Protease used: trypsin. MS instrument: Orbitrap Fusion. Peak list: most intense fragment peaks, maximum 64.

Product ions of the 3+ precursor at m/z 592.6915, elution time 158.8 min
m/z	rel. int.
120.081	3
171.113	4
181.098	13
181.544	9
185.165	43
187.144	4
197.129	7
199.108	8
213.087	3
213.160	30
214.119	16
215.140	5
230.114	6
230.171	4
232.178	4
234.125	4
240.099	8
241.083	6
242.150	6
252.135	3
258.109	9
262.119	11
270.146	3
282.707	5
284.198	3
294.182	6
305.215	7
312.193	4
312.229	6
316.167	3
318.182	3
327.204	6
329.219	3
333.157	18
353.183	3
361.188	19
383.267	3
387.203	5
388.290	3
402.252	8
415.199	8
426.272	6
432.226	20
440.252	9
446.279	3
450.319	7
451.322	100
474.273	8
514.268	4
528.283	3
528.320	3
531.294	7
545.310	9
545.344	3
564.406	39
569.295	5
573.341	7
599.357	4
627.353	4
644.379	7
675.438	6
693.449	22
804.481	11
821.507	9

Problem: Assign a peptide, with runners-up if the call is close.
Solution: VIVNFAPTIQEIK[+304.2071]
Reliability: 99%

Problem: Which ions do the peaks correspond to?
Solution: immonium F = 120.081, PT-CO internal = 171.113, PT-H2O internal = 181.098, a2 = 185.165, TI-CO internal = 187.144, TI-H2O internal = 197.129, PT internal = 199.108, b2 = 213.160, VN internal = 214.119, TI internal = 215.140, QE-CO internal = 230.114, NF-CO internal = 234.125, QE-H2O internal = 240.099, IQ internal = 242.150, APT-H2O internal = 252.135, QE internal = 258.109, NF internal = 262.119, APT internal = 270.146, y2++ = 282.707, PTI-H2O internal = 294.182, intact tag = 305.215, PTI internal = 312.193, b3 = 312.229, FAP internal = 316.167, IVN internal = 327.204, NFA internal = 333.157, VNF internal = 361.188, y4-H2O++ = 402.252, b4 = 426.272, VNFA internal = 432.226, PTIQ internal = 440.252, y1 = 451.322, IVNF internal = 474.273, a5 = 545.344, y2 = 564.406, PTIQE internal = 569.295, b5 = 573.341, b6-NH3 = 627.353, b6 = 644.379, y3-H2O = 675.438, y3 = 693.449, y4-NH3 = 804.481, y4 = 821.507

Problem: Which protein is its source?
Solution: Neuronal growth regulator 1 (Negr1, Q80Z24), residues 213 to 225.

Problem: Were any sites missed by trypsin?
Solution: Missed sites: 0.